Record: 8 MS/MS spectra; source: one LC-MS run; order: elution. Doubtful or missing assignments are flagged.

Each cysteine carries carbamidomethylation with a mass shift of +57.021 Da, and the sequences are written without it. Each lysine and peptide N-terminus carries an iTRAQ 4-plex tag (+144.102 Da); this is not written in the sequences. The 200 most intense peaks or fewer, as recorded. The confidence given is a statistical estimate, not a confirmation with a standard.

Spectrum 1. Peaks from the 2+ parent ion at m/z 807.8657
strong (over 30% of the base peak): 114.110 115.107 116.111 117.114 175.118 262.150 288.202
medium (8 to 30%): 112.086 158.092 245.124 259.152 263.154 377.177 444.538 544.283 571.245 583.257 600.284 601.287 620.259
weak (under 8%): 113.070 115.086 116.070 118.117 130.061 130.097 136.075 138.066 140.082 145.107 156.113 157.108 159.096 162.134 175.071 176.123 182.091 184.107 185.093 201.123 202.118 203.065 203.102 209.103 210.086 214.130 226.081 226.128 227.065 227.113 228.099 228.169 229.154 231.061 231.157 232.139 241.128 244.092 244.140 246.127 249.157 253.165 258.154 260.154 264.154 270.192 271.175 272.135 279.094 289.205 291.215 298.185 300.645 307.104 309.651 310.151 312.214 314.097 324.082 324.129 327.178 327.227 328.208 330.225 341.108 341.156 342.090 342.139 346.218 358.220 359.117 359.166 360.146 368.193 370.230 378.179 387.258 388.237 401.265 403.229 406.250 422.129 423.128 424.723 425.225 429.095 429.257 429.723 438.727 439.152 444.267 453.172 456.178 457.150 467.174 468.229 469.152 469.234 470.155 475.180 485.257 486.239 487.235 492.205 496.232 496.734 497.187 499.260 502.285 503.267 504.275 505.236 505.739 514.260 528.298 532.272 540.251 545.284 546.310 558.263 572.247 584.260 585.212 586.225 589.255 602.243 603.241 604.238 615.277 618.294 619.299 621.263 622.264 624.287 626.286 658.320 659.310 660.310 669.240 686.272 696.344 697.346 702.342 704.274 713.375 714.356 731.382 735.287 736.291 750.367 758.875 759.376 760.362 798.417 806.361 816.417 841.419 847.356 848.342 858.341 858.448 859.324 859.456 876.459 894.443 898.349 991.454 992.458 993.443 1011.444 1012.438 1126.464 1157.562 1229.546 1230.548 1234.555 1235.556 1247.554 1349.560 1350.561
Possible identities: {"NVADDTRS(+79.97)EDLR": 0.75, "NVADDT(+79.97)RSEDLR": 0.20}
These differ only in where the modification sits.
Interpreted peaks under the best match:
ion	m/z
y1	175.12
y2	288.20
y3	403.23
y4	532.27
b1	259.15
b2	358.22
b3	429.26
b4	544.28
b5	659.31
b6	760.36
y1-H2O	157.11
y1-NH3	158.09
y2-H2O	270.19
y2-NH3	271.18
y4-H2O	514.26
y5-H3PO4	601.29
y7-H3PO4	858.45
y7-H3PO4++	429.72
y8-H3PO4++	487.24
b10-H3PO4	1229.55
b10-H3PO4++	615.28
a1	231.16
a2	330.23
a3	401.27
precursor-H3PO4++	758.88
DD-CO internal	203.07
DD internal	231.06
TR internal	258.15
R-NH3 immonium	112.09
cleaved tag	145.11
reporter ion	114.11
reporter ion	115.11
reporter ion	116.11
reporter ion	117.11
reporter ion iso1	118.12
y1-NH3 iso1	159.10
y1 iso1	176.12
b1 iso1	260.15
y2 iso1	289.21
b4 iso1	545.28
b5 iso1	660.31
precursor-H3PO4++ iso1	759.38
y7-H3PO4 iso1	859.46
b10-H3PO4 iso1	1230.55

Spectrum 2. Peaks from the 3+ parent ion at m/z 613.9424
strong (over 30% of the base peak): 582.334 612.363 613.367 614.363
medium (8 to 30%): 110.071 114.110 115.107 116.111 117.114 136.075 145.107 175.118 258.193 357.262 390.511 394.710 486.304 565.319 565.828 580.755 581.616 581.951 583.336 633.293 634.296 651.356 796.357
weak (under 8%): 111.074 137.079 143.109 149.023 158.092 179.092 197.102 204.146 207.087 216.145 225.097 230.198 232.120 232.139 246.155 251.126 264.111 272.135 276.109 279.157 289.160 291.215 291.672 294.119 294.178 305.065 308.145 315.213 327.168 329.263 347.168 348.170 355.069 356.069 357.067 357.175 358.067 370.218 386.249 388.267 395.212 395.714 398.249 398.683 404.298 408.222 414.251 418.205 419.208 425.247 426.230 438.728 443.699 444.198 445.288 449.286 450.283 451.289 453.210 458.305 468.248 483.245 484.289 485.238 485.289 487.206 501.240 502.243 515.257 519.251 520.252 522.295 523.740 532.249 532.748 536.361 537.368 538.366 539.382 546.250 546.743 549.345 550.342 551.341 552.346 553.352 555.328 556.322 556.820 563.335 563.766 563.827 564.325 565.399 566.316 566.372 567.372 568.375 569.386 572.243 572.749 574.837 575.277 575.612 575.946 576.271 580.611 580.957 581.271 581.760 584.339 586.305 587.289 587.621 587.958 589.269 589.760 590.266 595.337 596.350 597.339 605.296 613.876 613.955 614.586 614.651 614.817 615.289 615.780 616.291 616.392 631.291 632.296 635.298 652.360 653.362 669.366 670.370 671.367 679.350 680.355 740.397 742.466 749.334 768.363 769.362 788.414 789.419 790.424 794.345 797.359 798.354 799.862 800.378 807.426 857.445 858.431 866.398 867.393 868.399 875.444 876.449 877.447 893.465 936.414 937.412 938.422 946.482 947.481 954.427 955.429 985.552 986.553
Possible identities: {"SDATNYASHS(+79.97)PPVNR": 0.99}
Interpreted peaks:
ion	m/z
y1	175.12
y2	289.16
y5	582.33
y5++	291.67
y6	749.33
y7++	443.70
b1	232.14
b2	347.17
b3	418.21
b4	519.25
b5	633.29
b6	796.36
b7	867.39
b8	954.43
b9++	546.25
y1-NH3	158.09
y2-NH3	272.14
y3-H2O	370.22
y6-H3PO4	651.36
y7-H3PO4	788.41
y7-H3PO4++	394.71
y8-H3PO4	875.44
y9-H3PO4	946.48
b4-H2O	501.24
b8-H2O	936.41
b10-H3PO4++	580.76
a1	204.15
a5	605.30
a6	768.36
SH-CO internal	197.10
SH-H2O internal	207.09
SH internal	225.10
PPV internal	294.18
HS(+79.97) internal	305.07
PPVN internal	408.22
H immonium	110.07
Y immonium	136.08
cleaved tag	145.11
reporter ion	114.11
reporter ion	115.11
reporter ion	116.11
reporter ion	117.11
H immonium iso1	111.07
Y immonium iso1	137.08
b2 iso1	348.17
y7-H3PO4++ iso1	395.21
y7-H3PO4++ iso2	395.71
b3 iso1	419.21
y7++ iso1	444.20
b4-H2O iso1	502.24
b4 iso1	520.25
y5 iso1	583.34
y5 iso2	584.34
b5 iso1	634.30
b5 iso2	635.30
y6-H3PO4 iso1	652.36
y6-H3PO4 iso2	653.36
a6 iso1	769.36
y7-H3PO4 iso1	789.42
y7-H3PO4 iso2	790.42
b6 iso1	797.36
b7 iso1	868.40
y8-H3PO4 iso1	876.45
y8-H3PO4 iso2	877.45
b8-H2O iso1	937.41
b8-H2O iso2	938.42
y9-H3PO4 iso1	947.48
b8 iso1	955.43

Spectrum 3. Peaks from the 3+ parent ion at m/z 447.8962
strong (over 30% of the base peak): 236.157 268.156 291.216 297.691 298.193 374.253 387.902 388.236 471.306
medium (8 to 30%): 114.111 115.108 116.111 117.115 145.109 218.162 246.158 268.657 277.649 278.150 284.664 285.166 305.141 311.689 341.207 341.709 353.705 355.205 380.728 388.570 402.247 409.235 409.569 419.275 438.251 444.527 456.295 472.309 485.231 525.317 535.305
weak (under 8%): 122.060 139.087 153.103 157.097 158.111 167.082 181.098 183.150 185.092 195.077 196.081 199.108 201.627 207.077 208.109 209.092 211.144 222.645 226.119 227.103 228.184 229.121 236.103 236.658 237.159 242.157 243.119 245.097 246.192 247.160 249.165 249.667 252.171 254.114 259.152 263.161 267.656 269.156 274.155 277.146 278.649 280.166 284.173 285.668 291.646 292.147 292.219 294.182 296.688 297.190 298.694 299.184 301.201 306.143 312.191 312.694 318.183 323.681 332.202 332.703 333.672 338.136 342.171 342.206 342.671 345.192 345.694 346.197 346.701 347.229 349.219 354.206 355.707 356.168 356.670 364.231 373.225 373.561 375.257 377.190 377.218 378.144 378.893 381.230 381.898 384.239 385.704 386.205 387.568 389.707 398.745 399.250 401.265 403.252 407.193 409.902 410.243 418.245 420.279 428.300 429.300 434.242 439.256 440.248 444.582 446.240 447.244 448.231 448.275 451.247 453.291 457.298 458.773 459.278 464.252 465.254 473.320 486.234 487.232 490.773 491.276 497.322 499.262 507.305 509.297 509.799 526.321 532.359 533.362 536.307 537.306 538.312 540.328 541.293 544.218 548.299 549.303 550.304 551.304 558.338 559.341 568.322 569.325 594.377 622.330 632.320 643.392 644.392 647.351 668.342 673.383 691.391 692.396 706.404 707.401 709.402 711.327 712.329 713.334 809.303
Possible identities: {"TPLS(+79.97)PSPM(+15.99)K": 0.95}
Interpreted peaks:
ion	m/z
y1	291.22
y2	438.25
y3	535.31
y3++	268.16
b1	246.16
b3	456.30
y2-CH4SO	374.25
y3-CH4SO	471.31
y3-CH4SO++	236.16
y4-CH4SO	558.34
y7-H3PO4++	451.25
b4-H3PO4	525.32
b6-H3PO4	709.40
a1	218.16
a3	428.30
PLS(+79.97) internal	378.14
cleaved tag	145.11
reporter ion	114.11
reporter ion	115.11
reporter ion	116.11
reporter ion	117.12
y3-CH4SO++ iso1	236.66
y3-CH4SO++ iso2	237.16
b1 iso1	247.16
y3++ iso1	268.66
y3++ iso2	269.16
y1 iso1	292.22
y2-CH4SO iso1	375.26
a3 iso1	429.30
y2 iso1	439.26
b3 iso1	457.30
y3-CH4SO iso1	472.31
b4-H3PO4 iso1	526.32
y3 iso1	536.31
y3 iso2	537.31
y3 iso3	538.31
y4-CH4SO iso1	559.34

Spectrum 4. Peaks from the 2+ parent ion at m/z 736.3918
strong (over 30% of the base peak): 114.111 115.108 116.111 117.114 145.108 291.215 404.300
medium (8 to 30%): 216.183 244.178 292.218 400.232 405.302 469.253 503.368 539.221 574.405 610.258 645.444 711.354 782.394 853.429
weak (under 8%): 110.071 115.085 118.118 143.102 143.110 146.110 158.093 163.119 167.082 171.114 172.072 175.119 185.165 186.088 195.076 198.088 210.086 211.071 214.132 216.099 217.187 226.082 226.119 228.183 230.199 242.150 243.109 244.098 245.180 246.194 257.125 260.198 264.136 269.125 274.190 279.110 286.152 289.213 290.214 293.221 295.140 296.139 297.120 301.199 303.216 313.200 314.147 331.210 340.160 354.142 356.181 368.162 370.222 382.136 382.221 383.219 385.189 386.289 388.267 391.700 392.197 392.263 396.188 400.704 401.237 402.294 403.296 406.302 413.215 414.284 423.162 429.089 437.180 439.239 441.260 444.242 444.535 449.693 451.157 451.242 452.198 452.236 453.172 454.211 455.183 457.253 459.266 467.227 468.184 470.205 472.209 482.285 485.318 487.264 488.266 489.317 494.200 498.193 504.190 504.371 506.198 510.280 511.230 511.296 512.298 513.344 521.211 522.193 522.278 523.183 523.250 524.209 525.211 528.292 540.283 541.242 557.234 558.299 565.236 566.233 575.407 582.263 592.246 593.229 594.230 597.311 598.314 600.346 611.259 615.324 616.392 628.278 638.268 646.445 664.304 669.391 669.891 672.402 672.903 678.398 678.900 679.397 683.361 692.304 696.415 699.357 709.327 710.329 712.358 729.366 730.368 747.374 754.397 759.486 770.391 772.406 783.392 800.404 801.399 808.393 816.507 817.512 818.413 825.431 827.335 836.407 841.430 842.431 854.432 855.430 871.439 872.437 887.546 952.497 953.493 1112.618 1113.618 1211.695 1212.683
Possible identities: {"VSS(+79.97)SAGNAAVIK": 0.75, "VSSS(+79.97)AGNAAVIK": 0.20}
These differ only in where the modification sits.
Interpreted peaks under the best match:
ion	m/z
y1	291.22
y2	404.30
y3	503.37
y4	574.41
y5	645.44
y6	759.49
y7	816.51
y8	887.55
b1	244.18
b2	331.21
b7	827.34
y1-NH3	274.19
y2-H2O	386.29
b2-H2O	313.20
b3-H3PO4	400.23
b4-H3PO4	487.26
b5-H3PO4	558.30
b5-H2O	638.27
b6-H3PO4	615.32
b7-H3PO4	729.37
b8-H3PO4	800.40
b9-H3PO4	871.44
a1	216.18
a2	303.22
NA-CO internal	158.09
AV internal	171.11
GN internal	172.07
NA internal	186.09
SAG-H2O internal	198.09
SAG internal	216.10
AAV internal	242.15
AGN internal	243.11
NAA internal	257.13
AGNA internal	314.15
cleaved tag	145.11
reporter ion	114.11
reporter ion	115.11
reporter ion	116.11
reporter ion	117.11
reporter ion iso1	118.12
cleaved tag iso1	146.11
a1 iso1	217.19
b1 iso1	245.18
y1 iso1	292.22
y1 iso2	293.22
b3-H3PO4 iso1	401.24
y2 iso1	405.30
y2 iso2	406.30
b4-H3PO4 iso1	488.27
y3 iso1	504.37
y4 iso1	575.41
y5 iso1	646.45
b7-H3PO4 iso1	730.37
y7 iso1	817.51
b9-H3PO4 iso1	872.44

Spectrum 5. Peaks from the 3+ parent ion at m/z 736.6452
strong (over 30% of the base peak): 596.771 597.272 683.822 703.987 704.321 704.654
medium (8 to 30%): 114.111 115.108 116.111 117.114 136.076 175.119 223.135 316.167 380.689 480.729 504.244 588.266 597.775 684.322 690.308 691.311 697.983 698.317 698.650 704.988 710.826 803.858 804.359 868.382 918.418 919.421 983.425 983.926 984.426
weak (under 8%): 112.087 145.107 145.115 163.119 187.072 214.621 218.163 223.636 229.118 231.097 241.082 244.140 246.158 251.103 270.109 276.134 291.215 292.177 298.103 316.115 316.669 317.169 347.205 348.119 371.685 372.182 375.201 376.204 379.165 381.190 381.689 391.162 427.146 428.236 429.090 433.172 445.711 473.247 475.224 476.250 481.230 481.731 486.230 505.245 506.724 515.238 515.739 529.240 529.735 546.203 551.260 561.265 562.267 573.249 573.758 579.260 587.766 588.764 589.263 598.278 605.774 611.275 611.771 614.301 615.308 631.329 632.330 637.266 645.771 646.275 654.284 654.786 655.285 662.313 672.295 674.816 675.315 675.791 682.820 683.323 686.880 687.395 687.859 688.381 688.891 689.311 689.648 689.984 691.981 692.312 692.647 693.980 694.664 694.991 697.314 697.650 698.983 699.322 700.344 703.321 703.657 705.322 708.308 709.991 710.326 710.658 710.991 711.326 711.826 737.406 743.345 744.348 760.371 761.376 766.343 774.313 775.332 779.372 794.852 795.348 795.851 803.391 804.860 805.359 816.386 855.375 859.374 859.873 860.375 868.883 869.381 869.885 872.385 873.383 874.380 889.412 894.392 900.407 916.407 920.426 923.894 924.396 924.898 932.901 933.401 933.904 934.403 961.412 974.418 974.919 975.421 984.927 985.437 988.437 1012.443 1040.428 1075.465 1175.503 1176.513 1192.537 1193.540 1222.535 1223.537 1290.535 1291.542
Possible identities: {"TEEGEIDYS(+79.97)AEEGENRR": 0.99}
Interpreted peaks:
ion	m/z
y1	175.12
y3++	223.14
y5	631.33
y5++	316.17
y6	760.37
y6++	380.69
y7	889.41
y8++	480.73
b1	246.16
b2	375.20
b3	504.24
b4	561.27
b5	690.31
b6	803.39
b7	918.42
y3-NH3	428.24
y3-NH3++	214.62
y5-NH3	614.30
y6-NH3	743.35
y6-H2O++	371.69
y7-NH3	872.39
y9-H3PO4++	515.24
y10-H3PO4	1192.54
y10-H3PO4++	596.77
y11-H3PO4++	654.28
y12-H3PO4++	710.83
y14-H3PO4++	803.86
y15-H3PO4++	868.38
y16-H3PO4++	932.90
b3-H2O	486.23
b5-H2O	672.30
b7-H2O	900.41
a1	218.16
a2	347.21
a3	476.25
a5	662.31
precursor-H3PO4+++	703.99
EG internal	187.07
ID internal	229.12
EEG-H2O internal	298.10
EEG internal	316.12
R-NH3 immonium	112.09
Y immonium	136.08
reporter ion	114.11
reporter ion	115.11
reporter ion	116.11
reporter ion	117.11
y3++ iso1	223.64
y5++ iso1	316.67
y5++ iso2	317.17
b2 iso1	376.20
y6++ iso1	381.19
y6++ iso2	381.69
y8++ iso1	481.23
y8++ iso2	481.73
b3 iso1	505.25
y9-H3PO4++ iso1	515.74
b4 iso1	562.27
y10-H3PO4++ iso1	597.27
y10-H3PO4++ iso2	597.78
y10-H3PO4++ iso3	598.28
y5-NH3 iso1	615.31
y5 iso1	632.33
y11-H3PO4++ iso1	654.79
y11-H3PO4++ iso2	655.29
b5 iso1	691.31
b5 iso2	692.31
precursor-H3PO4+++ iso1	704.32
precursor-H3PO4+++ iso2	704.65
precursor-H3PO4+++ iso3	704.99
y12-H3PO4++ iso1	711.33
y12-H3PO4++ iso2	711.83
y6-NH3 iso1	744.35
y6 iso1	761.38
y14-H3PO4++ iso1	804.36
y14-H3PO4++ iso2	804.86
y14-H3PO4++ iso3	805.36
y15-H3PO4++ iso1	868.88
y15-H3PO4++ iso2	869.38
y15-H3PO4++ iso3	869.89
y7-NH3 iso1	873.38
y7-NH3 iso2	874.38
b7 iso1	919.42
b7 iso2	920.43
y16-H3PO4++ iso1	933.40
y16-H3PO4++ iso2	933.90
y16-H3PO4++ iso3	934.40
y10-H3PO4 iso1	1193.54

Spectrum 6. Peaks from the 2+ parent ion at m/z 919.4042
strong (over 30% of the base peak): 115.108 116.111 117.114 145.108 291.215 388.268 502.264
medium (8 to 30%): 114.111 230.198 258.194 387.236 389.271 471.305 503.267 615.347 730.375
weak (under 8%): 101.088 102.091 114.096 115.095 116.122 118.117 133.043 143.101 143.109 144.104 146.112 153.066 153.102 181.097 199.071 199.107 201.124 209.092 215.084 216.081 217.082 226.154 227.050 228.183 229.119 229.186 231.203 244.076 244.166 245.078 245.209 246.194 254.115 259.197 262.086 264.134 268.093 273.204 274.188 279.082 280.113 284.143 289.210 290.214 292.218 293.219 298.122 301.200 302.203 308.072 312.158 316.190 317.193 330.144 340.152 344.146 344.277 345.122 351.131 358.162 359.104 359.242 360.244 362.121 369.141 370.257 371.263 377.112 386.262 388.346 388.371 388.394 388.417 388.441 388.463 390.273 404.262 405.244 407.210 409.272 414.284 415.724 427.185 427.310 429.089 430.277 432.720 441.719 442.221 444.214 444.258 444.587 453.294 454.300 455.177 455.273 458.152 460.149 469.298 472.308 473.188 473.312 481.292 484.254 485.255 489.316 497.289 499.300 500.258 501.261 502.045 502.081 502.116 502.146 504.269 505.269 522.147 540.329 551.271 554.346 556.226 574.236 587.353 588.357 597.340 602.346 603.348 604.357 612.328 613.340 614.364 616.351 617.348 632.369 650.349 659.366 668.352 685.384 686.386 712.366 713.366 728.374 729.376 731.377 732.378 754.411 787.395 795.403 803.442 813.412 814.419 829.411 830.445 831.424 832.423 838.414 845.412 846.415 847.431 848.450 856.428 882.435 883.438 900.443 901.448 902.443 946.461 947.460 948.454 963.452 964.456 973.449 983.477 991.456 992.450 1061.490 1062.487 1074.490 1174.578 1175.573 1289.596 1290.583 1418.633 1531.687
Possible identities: {"LEDLDTCM(+15.99)MT(+79.97)PK": 0.98}
Interpreted peaks:
ion	m/z
y1	291.22
y2	388.27
b1	258.19
b2	387.24
b3	502.26
b4	615.35
b5	730.38
b6	831.42
b7	991.46
y1-H2O	273.20
y1-NH3	274.19
y2-H2O	370.26
y3-H3PO4	471.31
y3-H2O	551.27
y4-H3PO4	602.35
b3-H2O	484.25
b4-H2O	597.34
b5-H2O	712.37
b6-H2O	813.41
b7-H2O	973.45
b8-CH4SO	1074.49
a1	230.20
a2	359.24
a4	587.35
DT-H2O internal	199.07
DL-CO internal	201.12
DT internal	217.08
DL internal	229.12
TC-H2O internal	244.08
ED internal	245.08
TC internal	262.09
M(+15.99)M internal	279.08
CM(+15.99) internal	308.07
EDL-H2O internal	340.15
DLD internal	344.15
EDL internal	358.16
DTC-H2O internal	359.10
DTC internal	377.11
EDLD internal	473.19
C(cam) immonium	133.04
cleaved tag	145.11
reporter ion	114.11
reporter ion	115.11
reporter ion	116.11
reporter ion	116.12
reporter ion	117.11
reporter ion iso1	118.12
cleaved tag iso1	146.11
a1 iso1	231.20
b1 iso1	259.20
y1 iso1	292.22
y1 iso2	293.22
a2 iso1	360.24
y2-H2O iso1	371.26
y3-H3PO4 iso1	472.31
y3-H3PO4 iso2	473.31
b3-H2O iso1	485.26
b3 iso1	503.27
b3 iso2	504.27
b3 iso3	505.27
a4 iso1	588.36
y4-H3PO4 iso1	603.35
y4-H3PO4 iso2	604.36
b4 iso1	616.35
b5-H2O iso1	713.37
b5 iso1	731.38
b5 iso2	732.38
b6-H2O iso1	814.42
b6 iso1	832.42
b7 iso1	992.45

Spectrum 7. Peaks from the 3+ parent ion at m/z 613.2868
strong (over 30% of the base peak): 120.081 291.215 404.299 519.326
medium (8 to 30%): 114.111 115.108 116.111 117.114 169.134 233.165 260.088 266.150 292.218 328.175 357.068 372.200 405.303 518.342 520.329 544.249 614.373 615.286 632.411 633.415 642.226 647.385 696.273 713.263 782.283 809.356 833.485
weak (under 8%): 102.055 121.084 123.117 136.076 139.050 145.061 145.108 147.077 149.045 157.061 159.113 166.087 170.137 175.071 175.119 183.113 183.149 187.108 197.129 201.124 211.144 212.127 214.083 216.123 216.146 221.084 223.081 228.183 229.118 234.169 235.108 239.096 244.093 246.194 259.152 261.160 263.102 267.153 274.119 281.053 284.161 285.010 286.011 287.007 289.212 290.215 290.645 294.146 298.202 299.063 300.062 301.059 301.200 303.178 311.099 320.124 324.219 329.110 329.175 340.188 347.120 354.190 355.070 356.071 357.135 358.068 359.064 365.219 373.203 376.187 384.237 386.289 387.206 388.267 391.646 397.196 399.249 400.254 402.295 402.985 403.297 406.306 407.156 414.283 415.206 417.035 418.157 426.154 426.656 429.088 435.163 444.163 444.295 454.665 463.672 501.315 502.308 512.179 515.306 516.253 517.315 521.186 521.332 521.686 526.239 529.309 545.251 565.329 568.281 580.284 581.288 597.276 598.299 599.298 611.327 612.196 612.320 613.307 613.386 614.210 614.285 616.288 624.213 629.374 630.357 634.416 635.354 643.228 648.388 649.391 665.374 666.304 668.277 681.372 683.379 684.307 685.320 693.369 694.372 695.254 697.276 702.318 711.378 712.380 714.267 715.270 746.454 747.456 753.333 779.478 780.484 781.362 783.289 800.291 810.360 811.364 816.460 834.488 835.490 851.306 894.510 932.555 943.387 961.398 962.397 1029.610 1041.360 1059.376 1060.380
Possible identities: {"NS(+79.97)SEASSGDFLDLK": 0.98}
Interpreted peaks:
ion	m/z
y1	291.22
y2	404.30
y3	519.33
y4	632.41
y5	779.48
y6	894.51
b1	259.15
b2	426.15
b4	642.23
b5	713.26
b6	800.29
b9	1059.38
y2-H2O	386.29
y3-H2O	501.32
b2-H3PO4	328.18
b3-H3PO4	415.21
b4-H3PO4	544.25
b4-H2O	624.21
b5-H3PO4	615.29
b5-H2O	695.25
b6-H3PO4	702.32
b6-H2O	782.28
b9-H3PO4	961.40
b9-H2O	1041.36
SG internal	145.06
SS-CO internal	147.08
SS-H2O internal	157.06
SS internal	175.07
LD-CO internal	201.12
LD internal	229.12
FL-CO internal	233.17
DF-CO internal	235.11
SGD internal	260.09
FL internal	261.16
DF internal	263.10
GDF internal	320.12
SSGD internal	347.12
DFL internal	376.19
SGDF internal	407.16
E immonium	102.06
F immonium	120.08
cleaved tag	145.11
reporter ion	114.11
reporter ion	115.11
reporter ion	116.11
reporter ion	117.11
F immonium iso1	121.08
FL-CO internal iso1	234.17
y1 iso1	292.22
b2-H3PO4 iso1	329.18
y2 iso1	405.30
y2 iso2	406.31
y3 iso1	520.33
y3 iso2	521.33
b4-H3PO4 iso1	545.25
b5-H3PO4 iso1	616.29
y4 iso1	633.42
y4 iso2	634.42
b4 iso1	643.23
b5 iso1	714.27
b5 iso2	715.27
y5 iso1	780.48
b6-H2O iso1	783.29
b9-H3PO4 iso1	962.40
b9 iso1	1060.38

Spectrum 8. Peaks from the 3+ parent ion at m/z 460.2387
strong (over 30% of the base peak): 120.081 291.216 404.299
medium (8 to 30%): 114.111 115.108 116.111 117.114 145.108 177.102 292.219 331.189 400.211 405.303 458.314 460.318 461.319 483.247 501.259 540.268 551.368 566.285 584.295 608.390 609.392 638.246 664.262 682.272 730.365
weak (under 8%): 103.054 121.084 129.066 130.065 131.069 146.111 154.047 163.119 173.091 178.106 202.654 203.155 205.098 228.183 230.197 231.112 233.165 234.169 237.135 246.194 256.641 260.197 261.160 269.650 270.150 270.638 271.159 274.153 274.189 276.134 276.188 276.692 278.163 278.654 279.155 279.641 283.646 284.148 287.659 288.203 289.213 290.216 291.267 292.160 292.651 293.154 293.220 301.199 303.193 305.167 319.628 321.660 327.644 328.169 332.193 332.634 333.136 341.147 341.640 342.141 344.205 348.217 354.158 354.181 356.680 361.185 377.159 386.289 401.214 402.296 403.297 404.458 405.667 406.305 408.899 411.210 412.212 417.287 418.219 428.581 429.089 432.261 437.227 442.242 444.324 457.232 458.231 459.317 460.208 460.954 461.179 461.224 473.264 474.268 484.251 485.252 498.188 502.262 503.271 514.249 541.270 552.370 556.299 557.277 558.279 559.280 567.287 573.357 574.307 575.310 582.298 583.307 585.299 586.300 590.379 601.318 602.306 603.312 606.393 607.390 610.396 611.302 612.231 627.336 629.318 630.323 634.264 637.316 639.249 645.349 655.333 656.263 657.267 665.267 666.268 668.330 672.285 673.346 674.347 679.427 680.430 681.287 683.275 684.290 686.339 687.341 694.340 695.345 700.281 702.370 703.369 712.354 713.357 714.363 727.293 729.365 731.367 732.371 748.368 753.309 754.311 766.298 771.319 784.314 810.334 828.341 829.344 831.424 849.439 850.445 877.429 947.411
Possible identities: {"WS(+79.97)TTAGFLK": 0.98}
Interpreted peaks:
ion	m/z
y1	291.22
y2	404.30
y2++	202.65
y3	551.37
y3++	276.19
y4	608.39
y5	679.43
b1	331.19
b2	498.19
b4	700.28
b5	771.32
b6	828.34
y1-NH3	274.19
y2-H2O	386.29
y4-H2O	590.38
y7-H2O++	432.26
b2-H3PO4	400.21
b3-H3PO4	501.26
b4-H3PO4	602.31
b4-H2O	682.27
b5-H3PO4	673.35
b5-H2O	753.31
b6-H3PO4	730.37
b6-H2O	810.33
b7-H3PO4	877.43
a1	303.19
a4	672.29
AG internal	129.07
TA internal	173.09
GF-CO internal	177.10
GF internal	205.10
FL-CO internal	233.17
FL internal	261.16
AGF internal	276.13
F immonium	120.08
cleaved tag	145.11
reporter ion	114.11
reporter ion	115.11
reporter ion	116.11
reporter ion	117.11
F immonium iso1	121.08
cleaved tag iso1	146.11
GF-CO internal iso1	178.11
y2++ iso1	203.16
FL-CO internal iso1	234.17
y3++ iso1	276.69
y1 iso1	292.22
y1 iso2	293.22
b1 iso1	332.19
b2-H3PO4 iso1	401.21
y2 iso1	405.30
y2 iso2	406.31
b3-H3PO4 iso1	502.26
y3 iso1	552.37
b4-H3PO4 iso1	603.31
y4 iso1	609.39
y4 iso2	610.40
b5-H3PO4 iso1	674.35
y5 iso1	680.43
b4-H2O iso1	683.28
b6-H3PO4 iso1	731.37
b6-H3PO4 iso2	732.37
b5-H2O iso1	754.31
b6 iso1	829.34

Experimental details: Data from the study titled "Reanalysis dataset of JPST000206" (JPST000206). Sampled organism(s): Homo sapiens. Quantitative phosphoproteomics comparing a metastatic clone of the colorectal cancer cell line HCT116 with its non-metastatic parent clone. Conditions of this sample: strain: HCT116; material: cells; extract: IMAC phosphopeptide enrichment; itraq mix: metastatic clone (116, 117) and non-metastatic parent clone (114, 115). The digestion used trypsin. Instrument | LTQ Orbitrap Velos.